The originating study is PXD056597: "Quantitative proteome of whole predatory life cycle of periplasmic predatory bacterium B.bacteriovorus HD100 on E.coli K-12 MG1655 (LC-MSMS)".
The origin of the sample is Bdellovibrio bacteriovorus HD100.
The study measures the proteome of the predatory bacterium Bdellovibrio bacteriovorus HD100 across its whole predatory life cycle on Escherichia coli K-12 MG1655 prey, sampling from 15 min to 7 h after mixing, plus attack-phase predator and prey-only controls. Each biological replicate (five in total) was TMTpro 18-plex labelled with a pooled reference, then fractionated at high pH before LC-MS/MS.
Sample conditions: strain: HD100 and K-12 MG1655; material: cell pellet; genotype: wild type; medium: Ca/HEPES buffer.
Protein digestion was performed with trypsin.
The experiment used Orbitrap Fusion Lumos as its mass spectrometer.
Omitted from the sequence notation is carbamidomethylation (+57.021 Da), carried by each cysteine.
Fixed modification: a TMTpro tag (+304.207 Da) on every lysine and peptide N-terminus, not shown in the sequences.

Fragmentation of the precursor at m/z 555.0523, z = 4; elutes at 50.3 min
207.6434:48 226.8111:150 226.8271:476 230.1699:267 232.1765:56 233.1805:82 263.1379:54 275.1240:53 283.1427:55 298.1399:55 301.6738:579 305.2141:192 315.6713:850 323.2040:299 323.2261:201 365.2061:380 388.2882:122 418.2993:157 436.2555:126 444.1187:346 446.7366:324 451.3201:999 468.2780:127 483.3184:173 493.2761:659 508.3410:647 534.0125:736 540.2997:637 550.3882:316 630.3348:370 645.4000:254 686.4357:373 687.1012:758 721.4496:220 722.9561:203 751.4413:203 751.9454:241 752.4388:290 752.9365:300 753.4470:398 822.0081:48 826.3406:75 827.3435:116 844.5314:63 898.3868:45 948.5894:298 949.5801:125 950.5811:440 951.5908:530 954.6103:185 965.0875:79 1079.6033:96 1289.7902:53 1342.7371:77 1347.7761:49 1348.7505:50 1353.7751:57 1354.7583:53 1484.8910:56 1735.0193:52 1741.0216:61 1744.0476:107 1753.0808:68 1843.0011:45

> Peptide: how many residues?
The peptide is 14 residues long.

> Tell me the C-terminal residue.
K, lysine.

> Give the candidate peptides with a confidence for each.
MGHVYFVPAEHHGK
Assignment confidence: almost certain

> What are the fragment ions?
{"451.3201": "y1", "315.6713": "b3^2", "493.2761": "b2", "508.3410": "y2", "540.2997": "y7^2", "365.2061": "b4^2", "630.3348": "b3", "446.7366": "b5^2", "323.2040": "y3^2", "645.4000": "y3", "305.2141": "tag ion", "436.2555": "b1", "298.1399": "int(PAE)"}

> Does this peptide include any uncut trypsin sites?
Missed sites: 0.

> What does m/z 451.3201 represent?
Ion: y1. m/z: 451.3201. Corresponds to the last residue (K), charge 1+.

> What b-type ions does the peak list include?
b1, b2, b3, b4 and b5.

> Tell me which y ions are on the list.
y1, y2, y3 and y7.